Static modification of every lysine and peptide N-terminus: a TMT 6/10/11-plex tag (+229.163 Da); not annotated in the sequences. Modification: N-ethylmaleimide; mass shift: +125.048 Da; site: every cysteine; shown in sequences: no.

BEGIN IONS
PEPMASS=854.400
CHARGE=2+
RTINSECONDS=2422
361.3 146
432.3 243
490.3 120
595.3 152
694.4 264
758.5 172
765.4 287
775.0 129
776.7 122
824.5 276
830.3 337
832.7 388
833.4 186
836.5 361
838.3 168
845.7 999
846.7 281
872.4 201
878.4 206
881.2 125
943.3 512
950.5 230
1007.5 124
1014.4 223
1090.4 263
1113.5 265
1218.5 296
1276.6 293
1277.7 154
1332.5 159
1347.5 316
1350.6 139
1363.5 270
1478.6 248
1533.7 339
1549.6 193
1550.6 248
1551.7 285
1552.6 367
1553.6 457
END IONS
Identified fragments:
y_3	361.3
y_4	490.3
y_6	765.4
y_7	878.4
y_8	1007.5
y_10	1363.5
b_4	830.3
b_5	943.3
b_6	1090.4
b_7	1218.5
b_8	1347.5
b_10	1533.7
prec-H2O 2+	845.7
Top hit: DCQELFQEGER (confidence 99%)
Theoretical neutral mass: 1706.7773 Da; Bond coverage: 8 of 10; Organism: Mus musculus; Precursor neutral mass: 1706.785 Da

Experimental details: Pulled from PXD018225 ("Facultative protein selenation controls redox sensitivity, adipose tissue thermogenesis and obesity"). This one is from Mus musculus. Proteins were subjected to digestion with trypsin. The peptide ions were fragmented by CID; the mass spectrometer was LTQ Orbitrap Velos. Fragment masses are of low resolution, good to about 0.5 m/z.